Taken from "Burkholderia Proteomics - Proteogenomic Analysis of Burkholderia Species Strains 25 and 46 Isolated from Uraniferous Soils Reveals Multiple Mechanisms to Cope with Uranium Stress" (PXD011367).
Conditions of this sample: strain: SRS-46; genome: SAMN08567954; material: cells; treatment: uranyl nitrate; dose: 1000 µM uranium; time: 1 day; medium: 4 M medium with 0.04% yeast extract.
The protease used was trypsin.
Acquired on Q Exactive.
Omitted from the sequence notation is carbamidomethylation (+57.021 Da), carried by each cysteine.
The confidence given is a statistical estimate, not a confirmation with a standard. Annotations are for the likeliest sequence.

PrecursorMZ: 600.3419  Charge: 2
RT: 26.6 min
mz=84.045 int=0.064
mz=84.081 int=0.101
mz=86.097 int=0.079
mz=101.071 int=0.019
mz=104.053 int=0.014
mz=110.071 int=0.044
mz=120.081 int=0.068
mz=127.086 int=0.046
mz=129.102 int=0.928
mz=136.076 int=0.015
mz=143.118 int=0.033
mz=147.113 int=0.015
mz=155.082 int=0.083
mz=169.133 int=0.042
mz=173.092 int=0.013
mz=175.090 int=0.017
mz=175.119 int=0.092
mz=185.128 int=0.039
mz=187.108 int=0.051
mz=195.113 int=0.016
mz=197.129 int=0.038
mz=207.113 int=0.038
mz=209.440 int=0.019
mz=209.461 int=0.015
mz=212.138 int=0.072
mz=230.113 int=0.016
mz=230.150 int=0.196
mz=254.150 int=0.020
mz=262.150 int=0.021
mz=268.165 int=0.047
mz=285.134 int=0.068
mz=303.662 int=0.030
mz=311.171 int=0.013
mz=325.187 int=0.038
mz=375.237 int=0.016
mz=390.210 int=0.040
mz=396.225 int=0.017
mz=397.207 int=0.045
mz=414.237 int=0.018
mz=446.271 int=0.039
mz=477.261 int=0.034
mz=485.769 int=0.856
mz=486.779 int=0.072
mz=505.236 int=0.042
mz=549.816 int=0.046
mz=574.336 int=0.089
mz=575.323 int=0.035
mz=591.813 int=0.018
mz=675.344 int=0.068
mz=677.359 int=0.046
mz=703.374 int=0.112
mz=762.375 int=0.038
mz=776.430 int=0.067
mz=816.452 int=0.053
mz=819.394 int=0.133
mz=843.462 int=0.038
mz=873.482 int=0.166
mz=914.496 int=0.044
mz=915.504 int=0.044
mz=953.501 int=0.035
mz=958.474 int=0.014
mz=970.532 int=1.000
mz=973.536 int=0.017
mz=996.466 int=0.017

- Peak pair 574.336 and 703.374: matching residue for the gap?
  Observed difference: 129.038. Matching residue: glutamate (E). Residue mass: 129.043.

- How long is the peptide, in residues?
  11 amino acid residues.

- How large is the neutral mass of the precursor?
  1198.669 Da; that is (m/z − 1.00728) times 2.

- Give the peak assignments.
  {"84.045": "E-H2O immonium", "84.081": "K-NH3 immonium", "86.097": "L/I immonium", "101.071": "Q immonium", "127.086": "int(PG-CO)", "155.082": "int(PG)", "175.119": "y1", "185.128": "int(AI)", "212.138": "b2-H2O", "230.150": "b2", "262.150": "y2", "268.165": "int(PGL)", "375.237": "y3", "397.207": "int(PGLE)", "446.271": "y4", "477.261": "y9-NH3²⁺", "485.769": "y9²⁺", "549.816": "y10²⁺", "574.336": "y5", "703.374": "y6", "816.452": "y7", "873.482": "y8", "953.501": "y9-NH3", "970.532": "y9"}

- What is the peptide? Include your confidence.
  TKPGLEQAISR (very high)

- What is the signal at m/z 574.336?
  The peak at m/z 574.336 comes from y5, that is, the last 5 residues (QAISR), charge 1+.

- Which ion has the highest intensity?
  What appears at m/z 970.532 is y9, namely the last 9 residues (PGLEQAISR), charge 1+.

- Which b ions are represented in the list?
  b2.